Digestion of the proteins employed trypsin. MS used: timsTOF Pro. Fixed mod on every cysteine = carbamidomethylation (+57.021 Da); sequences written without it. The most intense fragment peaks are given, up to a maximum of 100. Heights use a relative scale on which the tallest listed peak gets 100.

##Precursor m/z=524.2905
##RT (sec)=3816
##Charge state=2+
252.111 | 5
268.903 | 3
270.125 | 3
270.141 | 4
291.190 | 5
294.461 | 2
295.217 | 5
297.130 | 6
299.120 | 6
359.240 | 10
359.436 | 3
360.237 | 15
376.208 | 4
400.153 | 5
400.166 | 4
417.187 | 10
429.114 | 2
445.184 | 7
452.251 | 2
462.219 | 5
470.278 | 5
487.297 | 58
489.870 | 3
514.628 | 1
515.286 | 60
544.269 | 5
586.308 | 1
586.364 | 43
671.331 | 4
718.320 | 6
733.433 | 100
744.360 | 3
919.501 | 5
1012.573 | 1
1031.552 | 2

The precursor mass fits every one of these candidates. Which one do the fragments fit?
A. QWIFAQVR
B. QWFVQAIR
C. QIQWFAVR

Option B: QWFVQAIR. How many b and y ions match? 2 for A, 6 for B and 1 for C.

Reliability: firm
Labelled peaks: 359.240 [y3], 487.297 [y4], 586.364 [y5], 733.433 [y6], 919.501 [y7], 462.219 [b3], 470.278 [y4-NH3], 297.130 [b2-H2O], 445.184 [b3-NH3], 671.331 [b5-H2O], 515.286 [prec-H2O^2]